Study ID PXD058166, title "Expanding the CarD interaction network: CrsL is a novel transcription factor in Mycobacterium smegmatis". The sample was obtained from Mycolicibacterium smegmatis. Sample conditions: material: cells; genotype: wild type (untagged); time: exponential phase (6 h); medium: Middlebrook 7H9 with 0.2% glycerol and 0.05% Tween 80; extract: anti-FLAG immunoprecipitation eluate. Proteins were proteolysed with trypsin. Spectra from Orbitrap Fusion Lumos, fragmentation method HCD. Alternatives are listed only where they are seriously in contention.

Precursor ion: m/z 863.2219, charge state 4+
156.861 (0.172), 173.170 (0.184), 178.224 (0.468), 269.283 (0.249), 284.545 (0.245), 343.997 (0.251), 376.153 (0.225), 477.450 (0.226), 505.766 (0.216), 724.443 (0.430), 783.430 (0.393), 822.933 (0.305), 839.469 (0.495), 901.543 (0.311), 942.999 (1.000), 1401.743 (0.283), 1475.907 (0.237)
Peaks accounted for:
901.543	y9
942.999	y20(2+)
724.443	b6
839.469	b7
783.430	b14(2+)
Interpretation: RNQLLVDLGSELNLGAIDGAAEADLGALKGQVTK
Conf.: 60%
Neutral mass: 3448.858 Da